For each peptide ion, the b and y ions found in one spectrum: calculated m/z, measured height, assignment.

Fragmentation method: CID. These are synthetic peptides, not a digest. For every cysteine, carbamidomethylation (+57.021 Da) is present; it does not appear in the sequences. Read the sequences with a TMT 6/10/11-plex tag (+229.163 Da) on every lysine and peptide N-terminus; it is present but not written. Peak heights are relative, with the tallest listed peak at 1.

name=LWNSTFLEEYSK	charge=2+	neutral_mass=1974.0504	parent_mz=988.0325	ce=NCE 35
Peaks
(343.254, 0.51) (b1);
(376.276, 0.31) (y1);
(463.308, 0.49) (y2);
(529.334, 0.44) (b2);
(626.371, 1.00) (y3);
(643.377, 0.58) (b3);
(730.409, 0.44) (b4);
(755.414, 0.98) (y4);
(816.909, 0.03) (y11++);
(831.456, 0.58) (b5);
(884.456, 0.83) (y5);
(978.525, 0.11) (b6);
(997.540, 0.73) (y6);
(1091.609, 0.71) (b7);
(1144.609, 0.77) (y7);
(1220.651, 0.84) (b8);
(1245.656, 0.55) (y8);
(1332.688, 0.73) (y9);
(1349.694, 0.73) (b9);
(1446.731, 0.69) (y10);
(1512.757, 0.30) (b10);
(1599.789, 0.18) (b11);
(1632.811, 0.87) (y11)
END

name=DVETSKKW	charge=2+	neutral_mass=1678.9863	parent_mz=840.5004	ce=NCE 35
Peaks
(345.197, 0.11) (b1);
(444.266, 0.06) (b2);
(503.826, 0.02) (y4++);
(554.350, 0.14) (y5++);
(559.827, 0.02) (b6++);
(562.355, 0.08) (y2);
(573.308, 0.14) (b3);
(618.871, 0.04) (y6++);
(668.405, 1.00) (y7++);
(674.356, 0.04) (b4);
(738.455, 0.48) (b7++);
(761.388, 0.25) (b5);
(919.613, 0.04) (y3);
(1006.645, 0.08) (y4);
(1107.693, 0.18) (y5);
(1118.646, 0.05) (b6);
(1236.735, 0.09) (y6);
(1335.804, 0.08) (y7)
END

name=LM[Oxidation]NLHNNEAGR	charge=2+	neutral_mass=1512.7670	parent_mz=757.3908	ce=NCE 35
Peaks
(232.140, 0.02) (y2);
(303.178, 0.27) (y3);
(343.254, 0.32) (b1);
(427.741, 0.02) (b5++);
(432.220, 0.07) (y4);
(484.763, 0.05) (b6++);
(490.290, 0.04) (b2);
(512.750, 0.04) (y9++);
(541.784, 0.09) (b7++);
(546.263, 0.15) (y5);
(586.267, 0.05) (y10++);
(604.333, 0.15) (b3);
(606.306, 0.17) (b8++);
(641.824, 0.31) (b9++);
(660.306, 0.30) (y6);
(670.335, 0.11) (b10++);
(717.417, 1.00) (b4);
(797.365, 0.51) (y7);
(854.476, 0.20) (b5);
(910.449, 0.15) (y8);
(968.518, 0.11) (b6);
(1024.492, 0.22) (y9);
(1082.561, 0.06) (b7);
(1171.527, 0.17) (y10);
(1211.604, 0.20) (b8);
(1282.641, 0.03) (b9);
(1339.663, 0.06) (b10)
END

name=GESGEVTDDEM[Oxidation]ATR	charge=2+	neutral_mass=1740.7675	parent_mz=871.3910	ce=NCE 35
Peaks
(276.167, 0.02) (y2);
(287.192, 0.06) (b1);
(347.204, 0.05) (y3);
(416.234, 0.37) (b2);
(427.171, 0.02) (y7++);
(477.695, 0.03) (y8++);
(494.239, 0.09) (y4);
(503.266, 0.17) (b3);
(560.288, 0.63) (b4);
(620.262, 0.02) (y11++);
(623.282, 0.63) (y5);
(663.778, 0.02) (y12++);
(689.330, 0.60) (b5);
(738.309, 0.60) (y6);
(788.399, 0.45) (b6);
(853.336, 0.18) (y7);
(889.446, 0.14) (b7);
(954.383, 0.12) (y8);
(1004.473, 1.00) (b8);
(1053.452, 0.12) (y9);
(1119.500, 0.94) (b9);
(1182.494, 0.02) (y10);
(1239.516, 0.02) (y11);
(1248.543, 0.15) (b10);
(1326.548, 0.03) (y12);
(1466.615, 0.02) (b12)
END